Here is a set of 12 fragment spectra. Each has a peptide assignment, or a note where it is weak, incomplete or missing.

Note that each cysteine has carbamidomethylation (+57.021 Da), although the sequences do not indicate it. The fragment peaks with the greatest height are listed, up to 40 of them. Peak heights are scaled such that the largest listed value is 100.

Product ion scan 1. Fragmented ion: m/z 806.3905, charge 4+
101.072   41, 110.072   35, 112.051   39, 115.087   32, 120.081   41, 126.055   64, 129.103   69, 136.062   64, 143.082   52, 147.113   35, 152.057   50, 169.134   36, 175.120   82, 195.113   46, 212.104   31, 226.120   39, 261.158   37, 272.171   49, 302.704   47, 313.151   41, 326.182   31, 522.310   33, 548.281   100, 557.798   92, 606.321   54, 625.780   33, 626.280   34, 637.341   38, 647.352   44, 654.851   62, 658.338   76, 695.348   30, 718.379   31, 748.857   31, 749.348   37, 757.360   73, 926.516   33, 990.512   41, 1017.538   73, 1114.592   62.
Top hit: no peptide assigned

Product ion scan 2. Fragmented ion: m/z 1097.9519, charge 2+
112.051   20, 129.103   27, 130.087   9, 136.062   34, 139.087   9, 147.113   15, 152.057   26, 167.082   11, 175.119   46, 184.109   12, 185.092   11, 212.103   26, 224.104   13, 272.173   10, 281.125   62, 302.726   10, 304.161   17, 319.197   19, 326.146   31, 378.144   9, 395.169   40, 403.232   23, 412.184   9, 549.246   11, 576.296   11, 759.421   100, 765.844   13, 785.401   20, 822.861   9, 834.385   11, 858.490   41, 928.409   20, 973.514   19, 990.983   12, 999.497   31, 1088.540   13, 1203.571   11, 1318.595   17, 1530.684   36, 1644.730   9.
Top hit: ATS[Phospho]PNNPDDDDDVPMKVER, probability 0.85 / AT[Phospho]SPNNPDDDDDVPMKVER, probability 0.10
The site of the modification is ambiguous.
Formula: C85H136N25O39PS | Precursor mass error: +0.3 ppm | Cleavages seen: 12 of 18
Peak annotations, assuming the first: 175.119 y1 +R, 304.161 y2 +E, 403.232 y3 +V, 759.421 y6 +PMK, 858.490 y7 +V, 973.514 y8 +D, 1088.540 y9 +D, 1203.571 y10 +D, 1318.595 y11 +D, 1530.684 y13 +PD, 765.844 y13²⁺, 1644.730 y14 +N, 822.861 y14²⁺, 928.409 y16²⁺ +PN, 184.109 int. PN-CO, 212.103 int. PN, 326.146 int. PNN

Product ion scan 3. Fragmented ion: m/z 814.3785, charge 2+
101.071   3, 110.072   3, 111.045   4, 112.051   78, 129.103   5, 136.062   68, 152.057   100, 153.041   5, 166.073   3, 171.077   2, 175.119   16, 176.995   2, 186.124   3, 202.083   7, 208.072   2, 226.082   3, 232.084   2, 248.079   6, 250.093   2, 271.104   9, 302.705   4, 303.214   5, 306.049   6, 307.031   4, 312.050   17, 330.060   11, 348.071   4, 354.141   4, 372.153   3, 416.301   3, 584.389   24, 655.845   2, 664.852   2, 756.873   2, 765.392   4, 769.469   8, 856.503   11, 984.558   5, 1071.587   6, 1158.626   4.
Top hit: SNS[Phospho]TSSQSGQPALKR, probability 0.75 / SNST[Phospho]SSQSGQPALKR, probability 0.20
The site of the modification is ambiguous.
Peak annotations, assuming the first: 175.119 y1 +R, 303.214 y2 +K, 416.301 y3 +L, 584.389 y5 +PA, 769.469 y7 +GQ, 856.503 y8 +S, 984.558 y9 +Q, 1071.587 y10 +S, 1158.626 y11 +S, 202.083 b2 +SN, 664.852 y13-H3PO4²⁺, 271.104 b3-H3PO4, 372.153 b4-H3PO4, 765.392 prec-H3PO4²⁺, 101.071 imm(Q)

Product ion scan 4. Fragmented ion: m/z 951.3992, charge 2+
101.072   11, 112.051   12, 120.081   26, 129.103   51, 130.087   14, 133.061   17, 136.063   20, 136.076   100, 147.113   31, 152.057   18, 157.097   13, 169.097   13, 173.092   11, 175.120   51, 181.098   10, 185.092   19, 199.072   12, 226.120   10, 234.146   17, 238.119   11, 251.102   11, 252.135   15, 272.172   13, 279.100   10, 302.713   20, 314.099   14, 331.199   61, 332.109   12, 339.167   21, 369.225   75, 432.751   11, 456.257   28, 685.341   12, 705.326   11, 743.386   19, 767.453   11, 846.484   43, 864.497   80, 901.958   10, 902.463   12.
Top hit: ESDYNFS[Phospho]DPPTLSPPR, probability 0.90
Formula: C80H117N20O32P | Precursor mass error: -2.2 ppm | Cleavages seen: 6 of 15
Peak annotations: 175.120 y1 +R, 272.172 y2 +P, 369.225 y3 +P, 456.257 y4 +S, 864.497 y8, 432.751 y8²⁺, 332.109 b3 +ESD, 846.484 y8-H2O, 199.072 b2-H2O, 314.099 b3-H2O, 157.097 int. SP-CO, 185.092 int. SP, 251.102 int. DY-CO, 279.100 int. DY, 120.081 imm(F), 136.076 imm(Y)

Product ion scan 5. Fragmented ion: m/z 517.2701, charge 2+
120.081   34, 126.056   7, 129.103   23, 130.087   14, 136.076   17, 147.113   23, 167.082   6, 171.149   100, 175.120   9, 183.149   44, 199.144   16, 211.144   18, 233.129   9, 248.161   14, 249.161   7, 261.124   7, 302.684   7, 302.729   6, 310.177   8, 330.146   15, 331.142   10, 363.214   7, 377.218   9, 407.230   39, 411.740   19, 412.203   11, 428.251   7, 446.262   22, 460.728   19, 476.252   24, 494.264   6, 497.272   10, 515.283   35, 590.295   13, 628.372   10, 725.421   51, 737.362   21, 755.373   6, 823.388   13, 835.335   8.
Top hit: LPPLS[Phospho]PTTK, probability 0.99
Formula: C44H77N10O16P | Precursor mass error: -0.0 ppm | Cleavages seen: 5 of 8
Peak annotations: 147.113 y1 +K, 248.161 y2 +T, 446.262 y4 +PT, 412.203 y7²⁺ +PLS[Phospho], 460.728 y8²⁺ +P, 211.144 b2 +LP, 129.103 y1-H2O, 130.087 y1-NH3, 428.251 y4-H2O, 515.283 y5-H3PO4, 628.372 y6-H3PO4, 725.421 y7-H3PO4, 363.214 y7-H3PO4²⁺, 411.740 y8-H3PO4²⁺, 183.149 a2

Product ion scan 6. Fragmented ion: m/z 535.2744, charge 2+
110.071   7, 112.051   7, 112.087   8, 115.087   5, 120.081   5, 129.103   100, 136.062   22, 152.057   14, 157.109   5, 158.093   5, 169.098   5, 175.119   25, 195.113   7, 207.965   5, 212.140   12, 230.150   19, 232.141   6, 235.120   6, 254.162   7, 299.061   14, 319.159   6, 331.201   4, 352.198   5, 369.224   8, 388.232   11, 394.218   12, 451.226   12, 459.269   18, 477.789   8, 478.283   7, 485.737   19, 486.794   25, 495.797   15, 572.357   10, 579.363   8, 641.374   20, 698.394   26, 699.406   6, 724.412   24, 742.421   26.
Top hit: TKTS[Phospho]LAGVGR, probability 0.85 / TKT[Phospho]SLAGVGR, probability 0.10
The site of the modification is ambiguous.
Formula: C41H77N14O17P | Precursor mass error: +1.3 ppm | Cleavages seen: 7 of 9
Peak annotations, assuming the first: 175.119 y1 +R, 232.141 y2 +G, 388.232 y4 +GV, 459.269 y5 +A, 572.357 y6 +L, 230.150 b2 +TK, 331.201 b3 +T, 157.109 y1-H2O, 158.093 y1-NH3, 742.421 y8-H3PO4, 212.140 b2-H2O, 641.374 b7-H3PO4, 112.087 imm(R-NH3)

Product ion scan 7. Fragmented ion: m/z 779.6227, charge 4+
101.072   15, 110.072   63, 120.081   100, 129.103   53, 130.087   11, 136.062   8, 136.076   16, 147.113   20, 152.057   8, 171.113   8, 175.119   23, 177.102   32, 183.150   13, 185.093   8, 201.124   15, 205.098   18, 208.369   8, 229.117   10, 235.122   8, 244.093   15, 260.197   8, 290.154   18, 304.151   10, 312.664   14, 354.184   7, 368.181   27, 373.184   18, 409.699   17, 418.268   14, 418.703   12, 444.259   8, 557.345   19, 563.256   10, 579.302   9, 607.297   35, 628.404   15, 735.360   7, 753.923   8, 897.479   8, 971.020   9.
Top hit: unassigned

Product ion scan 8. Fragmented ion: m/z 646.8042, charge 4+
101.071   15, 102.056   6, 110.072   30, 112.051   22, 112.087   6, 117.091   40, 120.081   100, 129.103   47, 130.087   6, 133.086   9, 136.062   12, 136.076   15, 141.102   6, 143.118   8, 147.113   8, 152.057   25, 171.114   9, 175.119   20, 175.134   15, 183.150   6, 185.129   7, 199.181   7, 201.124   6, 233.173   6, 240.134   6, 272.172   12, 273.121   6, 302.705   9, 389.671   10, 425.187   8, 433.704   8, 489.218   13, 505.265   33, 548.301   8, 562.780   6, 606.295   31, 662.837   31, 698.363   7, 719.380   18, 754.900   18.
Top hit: unassigned

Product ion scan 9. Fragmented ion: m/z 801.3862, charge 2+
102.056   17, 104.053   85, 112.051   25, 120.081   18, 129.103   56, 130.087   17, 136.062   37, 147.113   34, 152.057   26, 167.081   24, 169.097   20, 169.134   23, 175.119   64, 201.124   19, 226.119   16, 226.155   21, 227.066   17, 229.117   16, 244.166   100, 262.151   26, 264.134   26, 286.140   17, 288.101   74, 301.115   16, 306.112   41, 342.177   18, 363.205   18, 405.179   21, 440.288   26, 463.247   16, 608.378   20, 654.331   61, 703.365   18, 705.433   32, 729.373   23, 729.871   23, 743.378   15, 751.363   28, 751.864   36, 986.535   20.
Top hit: SSMVIDS[Phospho]PPPAPVPK, probability 0.99
Formula: C68H113N16O24PS | Precursor mass error: +0.4 ppm | Cleavages seen: 7 of 14
Peak annotations: 147.113 y1 +K, 244.166 y2 +P, 440.288 y4 +PV, 608.378 y6 +PA, 705.433 y7 +P, 306.112 b3 +SSM, 405.179 b4 +V, 129.103 y1-H2O, 130.087 y1-NH3, 226.155 y2-H2O, 986.535 y10-H3PO4, 288.101 b3-H2O, 363.205 int. PPPA, 104.053 imm(M)

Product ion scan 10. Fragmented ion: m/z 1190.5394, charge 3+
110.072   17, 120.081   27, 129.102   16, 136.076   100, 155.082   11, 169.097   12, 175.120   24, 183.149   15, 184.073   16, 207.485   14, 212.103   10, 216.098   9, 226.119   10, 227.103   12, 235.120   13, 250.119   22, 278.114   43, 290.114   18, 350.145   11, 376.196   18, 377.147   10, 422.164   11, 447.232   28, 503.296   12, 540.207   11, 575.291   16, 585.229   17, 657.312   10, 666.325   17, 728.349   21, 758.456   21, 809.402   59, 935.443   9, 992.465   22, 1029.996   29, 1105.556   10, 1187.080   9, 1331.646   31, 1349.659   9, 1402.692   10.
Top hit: not identified

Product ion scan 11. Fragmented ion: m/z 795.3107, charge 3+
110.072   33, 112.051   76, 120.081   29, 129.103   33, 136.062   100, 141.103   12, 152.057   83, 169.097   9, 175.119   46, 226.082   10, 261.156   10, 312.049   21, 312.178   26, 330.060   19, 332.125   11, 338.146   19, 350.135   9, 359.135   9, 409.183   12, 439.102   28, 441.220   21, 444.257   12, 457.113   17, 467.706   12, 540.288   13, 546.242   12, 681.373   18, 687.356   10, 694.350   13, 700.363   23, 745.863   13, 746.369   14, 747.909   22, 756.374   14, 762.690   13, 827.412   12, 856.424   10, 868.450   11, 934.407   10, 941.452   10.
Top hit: unidentified

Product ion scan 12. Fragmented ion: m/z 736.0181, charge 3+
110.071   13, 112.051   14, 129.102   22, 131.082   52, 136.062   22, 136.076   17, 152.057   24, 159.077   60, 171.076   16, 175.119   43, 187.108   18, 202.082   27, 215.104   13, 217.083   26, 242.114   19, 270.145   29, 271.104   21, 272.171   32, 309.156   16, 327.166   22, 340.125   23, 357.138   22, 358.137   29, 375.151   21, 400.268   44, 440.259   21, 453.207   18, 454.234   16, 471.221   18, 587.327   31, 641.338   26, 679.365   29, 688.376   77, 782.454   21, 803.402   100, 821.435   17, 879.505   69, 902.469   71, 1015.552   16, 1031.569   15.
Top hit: no reliable match

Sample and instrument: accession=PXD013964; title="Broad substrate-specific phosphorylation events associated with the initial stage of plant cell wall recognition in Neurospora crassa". The material is from Neurospora crassa. Data acquired on Q Exactive.